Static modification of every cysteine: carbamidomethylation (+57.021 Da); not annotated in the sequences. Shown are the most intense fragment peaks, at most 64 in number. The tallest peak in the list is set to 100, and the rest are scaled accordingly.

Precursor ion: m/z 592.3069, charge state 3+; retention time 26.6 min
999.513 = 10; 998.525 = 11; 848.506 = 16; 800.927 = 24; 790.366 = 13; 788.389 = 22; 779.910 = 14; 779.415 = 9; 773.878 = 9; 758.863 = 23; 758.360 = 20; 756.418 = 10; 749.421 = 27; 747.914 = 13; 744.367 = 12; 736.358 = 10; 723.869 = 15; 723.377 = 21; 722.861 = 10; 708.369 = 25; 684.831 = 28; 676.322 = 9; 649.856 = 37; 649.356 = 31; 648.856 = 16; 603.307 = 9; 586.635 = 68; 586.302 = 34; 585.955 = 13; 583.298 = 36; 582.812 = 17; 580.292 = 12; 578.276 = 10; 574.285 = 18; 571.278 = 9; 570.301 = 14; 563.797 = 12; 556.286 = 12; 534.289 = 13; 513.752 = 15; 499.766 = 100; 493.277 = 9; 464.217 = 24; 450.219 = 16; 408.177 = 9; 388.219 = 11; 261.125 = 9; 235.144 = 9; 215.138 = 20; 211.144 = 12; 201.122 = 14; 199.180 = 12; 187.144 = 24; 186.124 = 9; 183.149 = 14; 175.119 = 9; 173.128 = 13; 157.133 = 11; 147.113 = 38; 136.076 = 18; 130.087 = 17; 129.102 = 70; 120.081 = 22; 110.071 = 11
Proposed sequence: SSGKNTTNHVEVNFIK - secure
PTMs: none; Theoretical neutral mass: 1773.9010 Da; Bonds covered: 10 of 15; Order taken from the database: G3-K4, N5-T7, V12-N13
Fragment annotation: 147.113 y1 +K, 749.421 y6, 493.277 y8 2+ +HV, 708.369 y12 2+, 800.927 y14 2+ +GK, 534.289 y14 3+, 676.322 b7, 790.366 b8 +N, 464.217 b9 2+ +H, 513.752 b10 2+ +V, 578.276 b11 2+ +E, 684.831 b13 2+ +VN, 758.360 b14 2+ +F, 129.102 y1-H2O, 130.087 y1-NH3, 586.302 p-H2O 3+, 586.635 p-NH3 3+, 110.071 immonium H, 120.081 immonium F, 758.863 b14 2+ 13C

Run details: Sample details: run type: standard. Fragmentation method: HCD. Sample: chemically synthesised peptides.